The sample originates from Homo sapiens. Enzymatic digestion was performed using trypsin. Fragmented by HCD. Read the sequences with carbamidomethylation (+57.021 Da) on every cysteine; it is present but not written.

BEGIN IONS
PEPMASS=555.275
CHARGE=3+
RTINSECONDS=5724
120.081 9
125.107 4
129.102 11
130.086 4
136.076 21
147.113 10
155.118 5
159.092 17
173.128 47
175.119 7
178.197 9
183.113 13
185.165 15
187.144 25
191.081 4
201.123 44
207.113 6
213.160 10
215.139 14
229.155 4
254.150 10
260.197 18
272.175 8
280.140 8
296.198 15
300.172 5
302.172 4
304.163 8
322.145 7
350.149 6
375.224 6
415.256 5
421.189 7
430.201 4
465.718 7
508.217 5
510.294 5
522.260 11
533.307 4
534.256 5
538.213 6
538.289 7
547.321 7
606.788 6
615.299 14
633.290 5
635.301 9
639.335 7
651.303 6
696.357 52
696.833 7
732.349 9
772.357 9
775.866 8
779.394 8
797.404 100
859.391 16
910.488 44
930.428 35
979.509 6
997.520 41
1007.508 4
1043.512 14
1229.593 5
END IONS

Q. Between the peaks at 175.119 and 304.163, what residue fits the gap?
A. The difference is 129.044, which corresponds to glutamate (E), residue mass 129.043.

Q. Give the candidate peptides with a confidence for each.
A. LSAYWIASHTTEER
Assignment confidence: 99%

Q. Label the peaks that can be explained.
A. {"173.13": "a2", "201.12": "b2", "930.43": "y8", "136.08": "imm(Y)", "159.09": "imm(W)", "859.39": "y7", "1043.51": "y9", "615.30": "y10^2", "183.11": "b2-H2O", "522.26": "y9^2", "254.15": "b3-H2O", "732.35": "y12^2", "772.36": "y6", "635.30": "y5", "304.16": "y2", "775.87": "y13^2", "421.19": "y7-H2O^2", "175.12": "y1", "465.72": "y8^2", "696.83": "y11^2", "606.79": "y10-NH3^2", "1229.59": "y10", "508.22": "internal SAYW", "534.26": "y4", "430.20": "y7^2"}

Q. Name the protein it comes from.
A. Complement C4-A (C4A, P0C0L4), residues 1312 to 1325; the same sequence is also encoded elsewhere (other genes: 1).

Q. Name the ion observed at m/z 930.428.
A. Peak m/z 930.428 -> y8: the last 8 residues (ASHTTEER), charge 1+.

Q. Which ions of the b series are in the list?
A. b2.

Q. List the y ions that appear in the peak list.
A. y1, y2, y4, y5, y6, y7, y8, y9, y10, y11, y12 and y13.